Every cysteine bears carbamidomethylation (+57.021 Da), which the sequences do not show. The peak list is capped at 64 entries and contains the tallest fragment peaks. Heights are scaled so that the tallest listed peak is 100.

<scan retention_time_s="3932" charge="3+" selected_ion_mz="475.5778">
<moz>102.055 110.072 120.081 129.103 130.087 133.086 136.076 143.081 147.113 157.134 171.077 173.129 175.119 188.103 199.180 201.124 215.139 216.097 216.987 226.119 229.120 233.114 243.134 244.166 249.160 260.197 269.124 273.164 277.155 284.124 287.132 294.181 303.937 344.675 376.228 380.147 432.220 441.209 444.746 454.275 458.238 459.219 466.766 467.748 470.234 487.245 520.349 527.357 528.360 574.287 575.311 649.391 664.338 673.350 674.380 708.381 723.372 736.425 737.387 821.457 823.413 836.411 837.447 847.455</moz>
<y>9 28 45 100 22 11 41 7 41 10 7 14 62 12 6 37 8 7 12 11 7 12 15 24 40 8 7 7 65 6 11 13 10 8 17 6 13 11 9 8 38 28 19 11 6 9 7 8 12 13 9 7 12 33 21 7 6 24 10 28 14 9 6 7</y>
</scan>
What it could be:
1. PPQLHN[Deamidated]GLDFSAK 35%
2. PMERMMELFIK 30%
The fragments do not clearly separate these candidates.
Measured neutral mass: 1423.712 Da
Labelled peaks, taking the likeliest candidate:
147.113 y1
737.387 y7
664.338 y12(2+)
344.675 b6(2+)
487.245 b9(2+)
129.103 y1-H2O
130.087 y1-NH3
201.124 y2-NH3
110.072 immonium H
120.081 immonium F

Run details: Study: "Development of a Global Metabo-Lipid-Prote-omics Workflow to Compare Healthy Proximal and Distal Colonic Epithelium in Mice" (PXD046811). Sample origin: Mus musculus. The sample: genotype: wild type; health: healthy. The digest was prepared with trypsin. The fragmentation method was HCD, and the measurements were made on Q Exactive HF-X.